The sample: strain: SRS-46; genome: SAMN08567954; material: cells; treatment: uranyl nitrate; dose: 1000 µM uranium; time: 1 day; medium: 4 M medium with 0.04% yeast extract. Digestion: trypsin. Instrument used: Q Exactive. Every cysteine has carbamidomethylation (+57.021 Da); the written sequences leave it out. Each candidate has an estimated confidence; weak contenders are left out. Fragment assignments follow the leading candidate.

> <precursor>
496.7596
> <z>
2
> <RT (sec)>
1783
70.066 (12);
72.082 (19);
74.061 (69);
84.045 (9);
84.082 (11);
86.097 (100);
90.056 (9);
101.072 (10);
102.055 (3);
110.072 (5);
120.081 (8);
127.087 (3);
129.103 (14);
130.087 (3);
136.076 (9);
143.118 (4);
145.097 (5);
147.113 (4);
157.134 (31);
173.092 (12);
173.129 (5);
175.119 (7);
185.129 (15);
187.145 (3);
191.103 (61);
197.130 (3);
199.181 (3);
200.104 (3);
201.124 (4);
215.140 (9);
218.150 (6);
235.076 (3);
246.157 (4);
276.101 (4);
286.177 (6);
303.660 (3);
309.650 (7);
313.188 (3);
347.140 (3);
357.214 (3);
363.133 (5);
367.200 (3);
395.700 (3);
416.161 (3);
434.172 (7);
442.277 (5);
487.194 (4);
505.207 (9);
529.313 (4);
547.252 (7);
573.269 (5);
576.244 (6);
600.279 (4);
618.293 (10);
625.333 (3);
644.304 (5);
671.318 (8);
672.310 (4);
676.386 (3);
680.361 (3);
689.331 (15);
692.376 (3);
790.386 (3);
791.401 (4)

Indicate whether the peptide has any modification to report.
Yes. Modification(s): oxidation on M4.

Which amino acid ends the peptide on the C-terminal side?
The residue is alanine (A).

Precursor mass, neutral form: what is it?
M = (m/z − 1.00728) × 2 = 991.505 Da.

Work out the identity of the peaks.
imm(L/I)	86.097
imm(T)	74.061
y2	191.103
a2	157.134
b7	689.331
b2	185.129
y2-H2O	173.092
b6	618.293
imm(Q)	101.072
int LT	215.140
imm(Q-NH3)	84.045
y1	90.056
b7-H2O	671.318
int ASM(+15.99)Q	434.172
b5	547.252
y3-H2O	286.177
int SM(+15.99)Q	363.133
b6-H2O	600.279
b7-NH3	672.310
int M(+15.99)Q	276.101
int SM(+15.99)	235.076
int LT-CO	187.145
y4-H2O	357.214
int M(+15.99)QA	347.140
int QA	200.104
b7-CH4SO	625.333
int LT-H2O	197.130

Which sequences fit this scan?
LASM(+15.99)QAALTA, probability 99%

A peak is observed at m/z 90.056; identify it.
m/z 90.056: y1, the last residue (A), charge 1+.